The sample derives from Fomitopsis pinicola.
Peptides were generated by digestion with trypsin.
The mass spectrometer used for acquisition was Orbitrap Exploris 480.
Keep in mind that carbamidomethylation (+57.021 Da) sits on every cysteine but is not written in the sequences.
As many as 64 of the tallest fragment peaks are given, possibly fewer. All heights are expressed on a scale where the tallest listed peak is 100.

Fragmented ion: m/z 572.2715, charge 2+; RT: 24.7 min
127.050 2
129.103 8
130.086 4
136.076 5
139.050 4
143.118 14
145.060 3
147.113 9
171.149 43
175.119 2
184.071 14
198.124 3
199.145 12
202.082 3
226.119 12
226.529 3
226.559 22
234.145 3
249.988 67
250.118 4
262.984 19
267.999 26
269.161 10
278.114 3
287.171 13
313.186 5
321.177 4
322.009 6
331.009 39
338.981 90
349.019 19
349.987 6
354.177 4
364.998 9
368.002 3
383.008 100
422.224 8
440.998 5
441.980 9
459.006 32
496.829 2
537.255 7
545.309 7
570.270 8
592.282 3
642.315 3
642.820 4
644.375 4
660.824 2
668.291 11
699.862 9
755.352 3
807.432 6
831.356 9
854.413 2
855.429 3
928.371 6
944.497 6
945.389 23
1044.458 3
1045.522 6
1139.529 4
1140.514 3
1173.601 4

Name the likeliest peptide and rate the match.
{"VVNYMDTSSK": "firm, 99%"}

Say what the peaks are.
129.103	y1-H2O
130.086	y1-NH3
136.076	Y immonium
147.113	y1
171.149	a2
199.145	b2
234.145	y2
313.186	b3
321.177	y3
422.224	y4
537.255	y5
668.291	y6
831.356	y7
928.371	y8-NH3
945.389	y8
1044.458	y9
Probably mixed in: GSGIPQQTHYVGNNIK, 3+, precursor 571.63. Ions: b2 145.060, b3 202.082, y6 644.375, y7 807.432, y8 944.497, y10 1173.601